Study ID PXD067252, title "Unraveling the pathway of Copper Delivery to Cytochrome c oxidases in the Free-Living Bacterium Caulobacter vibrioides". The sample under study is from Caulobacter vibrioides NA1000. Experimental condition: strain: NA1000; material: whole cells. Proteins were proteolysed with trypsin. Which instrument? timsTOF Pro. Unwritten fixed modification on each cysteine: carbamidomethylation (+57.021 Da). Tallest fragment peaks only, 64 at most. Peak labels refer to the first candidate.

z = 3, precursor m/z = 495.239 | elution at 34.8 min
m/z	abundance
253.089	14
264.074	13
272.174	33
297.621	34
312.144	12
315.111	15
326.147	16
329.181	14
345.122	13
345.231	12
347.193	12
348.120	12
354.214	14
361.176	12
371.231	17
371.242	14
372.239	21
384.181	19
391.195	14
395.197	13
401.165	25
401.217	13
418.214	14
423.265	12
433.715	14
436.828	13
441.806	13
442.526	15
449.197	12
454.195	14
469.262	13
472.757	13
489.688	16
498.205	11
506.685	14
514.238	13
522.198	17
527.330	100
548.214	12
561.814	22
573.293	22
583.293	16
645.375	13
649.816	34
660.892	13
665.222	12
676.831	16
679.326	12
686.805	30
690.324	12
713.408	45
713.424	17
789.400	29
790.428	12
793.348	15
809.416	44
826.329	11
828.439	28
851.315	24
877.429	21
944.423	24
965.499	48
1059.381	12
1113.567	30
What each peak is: y5 (527.33), y8 (965.50), y6 (713.41), y11²⁺ (649.82), y2 (272.17), y7 (828.44), y12-NH3²⁺ (676.83), y10-H2O²⁺ (583.29), y3-NH3 (354.21), y3 (371.24)
Candidate sequences:
1. NADAFHDWGVVPR, firm
Elemental formula: C67H94N20O19
Calculated mass: 1482.7004 Da
Bond coverage: 7 of 12
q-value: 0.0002
Species: Caulobacter vibrioides
Order not shown by the fragments: N1-A2, D3-F5, G9-V10, P12-R13